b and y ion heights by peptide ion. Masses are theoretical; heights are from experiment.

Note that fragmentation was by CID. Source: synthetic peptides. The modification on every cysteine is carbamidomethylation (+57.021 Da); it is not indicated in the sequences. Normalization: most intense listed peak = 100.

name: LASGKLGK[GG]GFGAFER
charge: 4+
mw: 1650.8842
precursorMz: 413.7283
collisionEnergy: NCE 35
peak_list:
  175.119: 1  # y(1)
  185.128: 8  # b(2)
  226.119: 7  # y(3)++
  261.637: 2  # y(4)++
  304.162: 6  # y(2)
  358.542: 2  # b(10)+++
  363.682: 1  # y(6)++
  392.193: 2  # y(7)++
  399.212: 5  # y(10)+++
  401.228: 7  # b(12)+++
  435.264: 3  # b(8)++
  451.230: 16  # y(3)
  460.918: 1  # y(12)+++
  489.928: 100  # y(13)+++
  513.607: 37  # y(14)+++
  522.267: 2  # y(4)
  537.309: 3  # b(10)++
  541.773: 2  # y(9)++
  579.289: 5  # y(5)
  598.315: 1  # y(10)++
  601.338: 3  # b(12)++
  690.873: 1  # y(12)++

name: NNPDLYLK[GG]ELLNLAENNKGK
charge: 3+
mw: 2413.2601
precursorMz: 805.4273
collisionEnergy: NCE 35
peak_list:
  229.093: 1  # b(2)
  326.146: 1  # b(3)
  494.265: 3  # y(9)++
  536.775: 3  # b(8)++
  550.807: 1  # y(10)++
  560.315: 3  # y(5)
  607.349: 1  # y(11)++
  671.870: 6  # y(12)++
  689.358: 4  # y(6)
  714.380: 1  # b(11)++
  717.320: 3  # b(6)
  760.395: 10  # y(7)
  771.402: 11  # b(12)++
  792.939: 1  # y(13)++
  830.404: 1  # b(7)
  849.481: 6  # y(14)++
  873.479: 3  # y(8)
  931.013: 11  # y(15)++
  987.522: 21  # y(9)
  1045.068: 14  # y(17)++
  1093.594: 100  # y(18)++
  1100.606: 3  # y(10)
  1134.585: 1  # b(19)++
  1150.616: 3  # y(19)++

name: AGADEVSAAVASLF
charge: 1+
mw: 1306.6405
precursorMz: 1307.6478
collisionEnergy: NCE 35
peak_list:
  543.241: 5  # b(6)
  630.273: 3  # b(7)
  701.310: 13  # b(8)
  765.414: 5  # y(8)
  772.347: 34  # b(9)
  871.416: 76  # b(10)
  942.453: 100  # b(11)
  993.525: 8  # y(10)
  1029.485: 50  # b(12)
  1142.569: 92  # b(13)

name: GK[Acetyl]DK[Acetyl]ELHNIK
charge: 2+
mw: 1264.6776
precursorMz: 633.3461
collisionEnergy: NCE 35
peak_list:
  228.134: 8  # b(2)
  260.197: 6  # y(2)
  343.161: 11  # b(3)
  374.240: 23  # y(3)
  446.730: 1  # b(7)++
  462.269: 8  # y(7)++
  503.751: 8  # b(8)++
  511.299: 41  # y(4)
  513.267: 8  # b(4)
  519.783: 22  # y(8)++
  560.293: 8  # b(9)++
  604.835: 14  # y(9)++
  624.383: 100  # y(5)
  642.309: 7  # b(5)
  753.425: 20  # y(6)
  755.393: 12  # b(6)
  892.452: 36  # b(7)
  923.531: 24  # y(7)
  1006.495: 19  # b(8)
  1038.558: 39  # y(8)
  1119.579: 36  # b(9)

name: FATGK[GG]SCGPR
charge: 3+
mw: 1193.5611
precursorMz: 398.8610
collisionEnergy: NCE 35
peak_list:
  175.119: 1  # y(1)
  219.113: 23  # b(2)
  245.116: 3  # y(4)++
  272.172: 4  # y(2)
  288.632: 10  # y(5)++
  310.164: 5  # b(5)++
  320.160: 20  # b(3)
  329.193: 20  # y(3)
  353.680: 4  # b(6)++
  377.182: 2  # b(4)
  409.701: 4  # y(6)++
  433.695: 5  # b(7)++
  438.211: 14  # y(7)++
  488.735: 100  # y(8)++
  489.224: 58  # y(4)
  524.254: 11  # y(9)++
  576.256: 8  # y(5)
  619.320: 2  # b(5)

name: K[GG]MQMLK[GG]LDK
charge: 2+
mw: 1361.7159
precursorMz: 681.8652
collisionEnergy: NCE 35
peak_list:
  262.140: 5  # y(2)
  365.727: 1  # y(5)++
  373.688: 2  # b(5)++
  374.186: 28  # b(2)
  375.224: 5  # y(3)
  431.247: 7  # y(6)++
  494.757: 7  # b(6)++
  495.276: 3  # y(7)++
  502.244: 7  # b(3)
  551.299: 100  # b(7)++
  560.796: 4  # y(8)++
  608.812: 7  # b(8)++
  617.362: 12  # y(4)
  633.285: 6  # b(4)
  730.446: 2  # y(5)
  746.369: 4  # b(5)
  861.486: 2  # y(6)
  988.507: 76  # b(6)
  989.545: 42  # y(7)
  1101.591: 34  # b(7)
  1120.585: 7  # y(8)
  1216.618: 14  # b(8)

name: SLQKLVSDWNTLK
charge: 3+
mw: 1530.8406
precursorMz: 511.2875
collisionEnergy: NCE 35
peak_list:
  229.142: 2  # b(4)++
  260.197: 2  # y(2)
  285.684: 8  # b(5)++
  329.182: 2  # b(3)
  331.187: 4  # y(5)++
  335.218: 62  # b(6)++
  361.245: 4  # y(3)
  378.734: 21  # b(7)++
  388.701: 9  # y(6)++
  432.217: 55  # y(7)++
  436.248: 18  # b(8)++
  457.277: 14  # b(4)
  475.287: 12  # y(4)
  481.751: 9  # y(8)++
  529.287: 8  # b(9)++
  538.293: 5  # y(9)++
  570.361: 80  # b(5)
  586.309: 5  # b(10)++
  602.340: 2  # y(10)++
  636.833: 4  # b(11)++
  661.367: 23  # y(5)
  669.429: 37  # b(6)
  693.375: 16  # b(12)++
  756.461: 4  # b(7)
  776.394: 17  # y(6)
  863.426: 100  # y(7)
  871.488: 3  # b(8)
  962.494: 3  # y(8)

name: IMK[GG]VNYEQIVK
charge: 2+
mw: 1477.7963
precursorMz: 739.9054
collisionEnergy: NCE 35
peak_list:
  245.132: 2  # b(2)
  246.181: 4  # y(2)
  359.265: 4  # y(3)
  487.324: 52  # y(4)
  560.776: 6  # b(8)++
  586.338: 26  # b(4)
  616.366: 13  # y(5)
  617.843: 100  # y(9)++
  666.853: 1  # b(10)++
  683.363: 61  # y(10)++
  700.381: 6  # b(5)
  779.430: 16  # y(6)
  863.444: 6  # b(6)
  893.473: 71  # y(7)
  992.487: 77  # b(7)
  1120.546: 4  # b(8)
  1233.630: 8  # b(9)
  1234.679: 18  # y(9)
  1332.698: 11  # b(10)

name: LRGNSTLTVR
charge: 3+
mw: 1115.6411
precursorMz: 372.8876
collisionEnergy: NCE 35
peak_list:
  175.119: 20  # y(1)
  188.121: 4  # y(3)++
  244.663: 24  # y(4)++
  274.187: 12  # y(2)
  295.187: 32  # y(5)++
  315.172: 68  # b(6)++
  375.235: 8  # y(3)
  422.238: 8  # b(8)++
  471.772: 8  # b(9)++
  488.319: 100  # y(4)
  502.286: 8  # y(9)++
  528.289: 8  # b(5)
  629.337: 16  # b(6)

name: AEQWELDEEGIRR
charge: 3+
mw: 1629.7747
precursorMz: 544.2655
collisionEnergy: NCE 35
peak_list:
  201.087: 6  # b(2)
  329.146: 5  # b(3)
  380.209: 4  # y(6)++
  437.723: 6  # y(7)++
  494.265: 12  # y(8)++
  515.225: 4  # b(4)
  558.786: 20  # y(9)++
  644.267: 1  # b(5)
  651.826: 43  # y(10)++
  715.855: 100  # y(11)++
  780.376: 3  # y(12)++